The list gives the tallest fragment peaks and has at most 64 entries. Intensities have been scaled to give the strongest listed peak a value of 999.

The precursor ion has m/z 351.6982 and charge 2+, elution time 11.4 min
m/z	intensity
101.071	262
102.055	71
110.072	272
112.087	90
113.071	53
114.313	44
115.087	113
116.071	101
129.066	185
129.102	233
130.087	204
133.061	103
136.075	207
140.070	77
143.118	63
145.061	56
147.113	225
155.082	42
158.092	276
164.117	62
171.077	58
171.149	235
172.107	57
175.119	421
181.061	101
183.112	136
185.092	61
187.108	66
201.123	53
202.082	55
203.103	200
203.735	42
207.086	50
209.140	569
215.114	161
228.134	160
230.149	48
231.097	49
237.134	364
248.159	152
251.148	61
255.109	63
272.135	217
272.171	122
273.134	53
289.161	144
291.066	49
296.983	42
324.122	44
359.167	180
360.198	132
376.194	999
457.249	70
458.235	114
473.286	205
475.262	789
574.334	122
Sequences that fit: {"GAVVSGGR": 0.98}
Mods: none; Molecular formula: C28H51N11O10; Precursor error: -0.3 ppm; Share of listed intensity explained: 48%; Taxon: Drosophila melanogaster; Measured neutral mass: 701.382 Da; Residues whose order the peaks leave open: G1-A2
Labelled peaks:
| m/z | ion |
|---|---|
| 101.071 | a2 |
| 112.087 | immonium R-NH3 |
| 129.066 | b2 |
| 145.061 | SG internal |
| 158.092 | y1-NH3 |
| 175.119 | y1 |
| 187.108 | VS internal |
| 202.082 | SGG internal |
| 215.114 | y2-NH3 |
| 228.134 | b3 |
| 272.135 | y3-NH3 |
| 289.161 | y3 |
| 359.167 | y4-NH3 |
| 376.194 | y4 |
| 457.249 | y5-H2O |
| 458.235 | y5-NH3 |
| 475.262 | y5 |
| 574.334 | y6 |

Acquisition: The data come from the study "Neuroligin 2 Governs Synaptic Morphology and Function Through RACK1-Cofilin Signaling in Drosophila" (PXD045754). Sample: Drosophila melanogaster. Proteins were digested with trypsin. The fragmentation method was HCD, and the measurements were made on Q Exactive.